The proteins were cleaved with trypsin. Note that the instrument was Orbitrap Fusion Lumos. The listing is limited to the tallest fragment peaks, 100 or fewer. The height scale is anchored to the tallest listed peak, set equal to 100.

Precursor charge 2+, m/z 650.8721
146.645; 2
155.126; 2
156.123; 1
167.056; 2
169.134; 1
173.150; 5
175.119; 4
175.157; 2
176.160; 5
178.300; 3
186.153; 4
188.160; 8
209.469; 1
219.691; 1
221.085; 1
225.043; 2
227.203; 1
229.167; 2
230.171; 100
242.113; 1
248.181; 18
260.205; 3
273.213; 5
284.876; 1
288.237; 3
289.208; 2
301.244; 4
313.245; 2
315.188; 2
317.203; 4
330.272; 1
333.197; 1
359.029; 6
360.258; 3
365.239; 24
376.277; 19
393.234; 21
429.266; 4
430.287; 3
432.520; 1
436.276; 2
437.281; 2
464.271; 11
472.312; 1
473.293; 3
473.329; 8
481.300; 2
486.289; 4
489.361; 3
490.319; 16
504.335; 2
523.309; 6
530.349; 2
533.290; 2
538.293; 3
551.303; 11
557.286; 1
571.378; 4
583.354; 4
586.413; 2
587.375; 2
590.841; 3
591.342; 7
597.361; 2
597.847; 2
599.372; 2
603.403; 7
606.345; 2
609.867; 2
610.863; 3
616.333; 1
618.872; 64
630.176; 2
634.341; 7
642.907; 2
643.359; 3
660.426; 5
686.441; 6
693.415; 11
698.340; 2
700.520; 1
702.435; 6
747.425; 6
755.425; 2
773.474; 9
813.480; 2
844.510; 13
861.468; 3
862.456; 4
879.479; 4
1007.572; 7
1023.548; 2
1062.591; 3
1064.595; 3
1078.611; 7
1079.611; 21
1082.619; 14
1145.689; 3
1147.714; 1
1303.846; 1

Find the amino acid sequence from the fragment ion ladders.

Precursor at m/z 650.8721 and 2+, hence neutral mass 1299.730 Da.

y ions in order from the C-terminus, measured from water plus a proton (19.018):
y1 376.277: +357.259 = K(+229.16)
y2 490.319: +114.042 = N
y3 603.403: +113.084 = L/I
Gap from the last y ion to MH+: 697.33 = a gap that this step does not resolve

The b series is read from the N-terminus and starts from a proton (1.007):
b1 393.234: +392.227 = Y with the terminal +229.16
b2 464.271: +71.037 = A
b3 551.303: +87.032 = S
b4 698.340: +147.037 = M(+15.99)
Mass difference, last b ion to MH+ minus H2O: 584.39 = a gap that this step does not resolve

For the matched peptide, [+229.1629]-YASM[+15.9949]INK[+229.1629], the calculated mass is 1299.726 Da. The mass differences alone cannot distinguish L from I.

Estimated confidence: 0.99
Peak identities: intact tag = 230.171; precursor-CH4SO++ = 618.872; a1+ = 365.239; b1+ = 393.234; y1+ = 376.277; y2+ = 490.319; y6-CH4SO+ = 844.510; b3+ = 551.303; b2+ = 464.271; y5-CH4SO+ = 773.474; b4-CH4SO+ = 634.341; y3+ = 603.403; a3+ = 523.309; b5-CH4SO+ = 747.425; y4-CH4SO+ = 686.441; b6-CH4SO+ = 861.468; y2-NH3+ = 473.293; b4+ = 698.340; b3-H2O+ = 533.290; a2+ = 436.276; y2-H2O+ = 472.312